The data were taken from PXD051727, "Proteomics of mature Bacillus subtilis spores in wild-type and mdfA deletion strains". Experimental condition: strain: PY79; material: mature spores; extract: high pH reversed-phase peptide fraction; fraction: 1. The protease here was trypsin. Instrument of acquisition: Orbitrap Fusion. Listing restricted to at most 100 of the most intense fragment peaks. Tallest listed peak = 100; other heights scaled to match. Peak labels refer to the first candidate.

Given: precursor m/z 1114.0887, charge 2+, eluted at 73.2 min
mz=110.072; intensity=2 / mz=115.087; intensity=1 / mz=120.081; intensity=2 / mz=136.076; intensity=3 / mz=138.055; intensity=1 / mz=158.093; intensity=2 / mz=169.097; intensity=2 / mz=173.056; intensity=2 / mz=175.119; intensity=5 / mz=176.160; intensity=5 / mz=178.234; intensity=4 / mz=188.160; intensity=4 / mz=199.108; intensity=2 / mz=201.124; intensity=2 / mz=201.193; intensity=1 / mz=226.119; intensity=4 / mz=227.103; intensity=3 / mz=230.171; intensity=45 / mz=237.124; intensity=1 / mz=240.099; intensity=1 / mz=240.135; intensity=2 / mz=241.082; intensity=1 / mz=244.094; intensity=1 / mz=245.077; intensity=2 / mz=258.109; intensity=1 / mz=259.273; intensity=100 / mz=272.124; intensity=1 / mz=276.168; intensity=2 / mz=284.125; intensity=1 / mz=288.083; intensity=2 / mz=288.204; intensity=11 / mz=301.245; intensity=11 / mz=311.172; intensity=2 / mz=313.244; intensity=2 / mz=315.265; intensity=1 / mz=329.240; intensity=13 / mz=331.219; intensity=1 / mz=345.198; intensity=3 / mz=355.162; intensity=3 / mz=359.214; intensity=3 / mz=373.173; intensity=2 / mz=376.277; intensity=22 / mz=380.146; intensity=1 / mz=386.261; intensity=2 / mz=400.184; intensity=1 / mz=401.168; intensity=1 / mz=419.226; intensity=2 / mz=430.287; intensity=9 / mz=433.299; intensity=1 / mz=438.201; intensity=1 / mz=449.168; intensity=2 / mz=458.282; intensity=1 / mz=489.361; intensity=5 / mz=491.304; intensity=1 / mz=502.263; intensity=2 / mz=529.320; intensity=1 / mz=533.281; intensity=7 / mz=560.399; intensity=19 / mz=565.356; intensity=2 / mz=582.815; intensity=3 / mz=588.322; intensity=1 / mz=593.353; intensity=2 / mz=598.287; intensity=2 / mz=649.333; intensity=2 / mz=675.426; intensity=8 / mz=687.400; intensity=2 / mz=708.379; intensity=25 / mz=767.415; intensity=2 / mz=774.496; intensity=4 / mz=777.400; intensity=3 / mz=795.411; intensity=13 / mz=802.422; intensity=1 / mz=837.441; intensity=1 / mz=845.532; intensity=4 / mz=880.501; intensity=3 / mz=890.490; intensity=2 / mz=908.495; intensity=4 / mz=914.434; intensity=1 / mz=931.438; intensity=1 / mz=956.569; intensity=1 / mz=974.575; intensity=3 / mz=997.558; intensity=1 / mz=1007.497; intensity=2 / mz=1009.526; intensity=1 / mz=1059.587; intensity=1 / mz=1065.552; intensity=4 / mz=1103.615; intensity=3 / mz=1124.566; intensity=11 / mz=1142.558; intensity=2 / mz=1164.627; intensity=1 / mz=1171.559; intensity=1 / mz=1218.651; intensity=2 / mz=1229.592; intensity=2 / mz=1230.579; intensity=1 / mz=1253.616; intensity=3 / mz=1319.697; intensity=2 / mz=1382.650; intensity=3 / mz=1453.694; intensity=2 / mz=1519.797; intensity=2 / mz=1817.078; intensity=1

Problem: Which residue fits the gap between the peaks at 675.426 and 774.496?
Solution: The gap comes to 99.070. The residue that fits is valine (V), residue mass 99.068.

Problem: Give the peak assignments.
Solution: 376.277 = y(1)+ +K[TMT6plex], 489.361 = y(2)+ +L, 560.399 = y(3)+ +A, 675.426 = y(4)+ +D, 774.496 = y(5)+ +V, 845.532 = y(6)+ +A, 974.575 = y(7)+ +E, 1103.615 = y(8)+ +E, 1218.651 = y(9)+ +D, 1319.697 = y(10)+ +T, 1519.797 = y(12)+ +SI, 329.240 = b(1)+ +[TMT6plex]-V, 430.287 = b(2)+ +T, 593.353 = b(3)+ +Y, 708.379 = b(4)+ +D, 795.411 = b(5)+ +S, 908.495 = b(6)+ +I, 1124.566 = b(8)+ +TD, 1253.616 = b(9)+ +E, 1382.650 = b(10)+ +E, 1453.694 = b(11)+ +A, 956.569 = y(7)-H2O+, 777.400 = b(5)-H2O+, 890.490 = b(6)-H2O+, 301.245 = a(1)+, 565.356 = a(3)+, 767.415 = a(5)+, 880.501 = a(6)+, 380.146 = int(TYD), 136.076 = immonium Y, 230.171 = tag ion

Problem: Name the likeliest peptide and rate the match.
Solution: [TMT6plex]-VTYDSITDEEAVDALK[TMT6plex]
Probability correct: 99%

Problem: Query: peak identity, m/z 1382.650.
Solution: It is b(10)+ at m/z 1382.650: the first 10 residues (VTYDSITDEE), charge 1+.

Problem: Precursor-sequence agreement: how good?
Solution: Calculated m/z 1114.0909 implies an error of -2.0 ppm.

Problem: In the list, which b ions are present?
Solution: b1, b2, b3, b4, b5, b6, b8, b9, b10 and b11.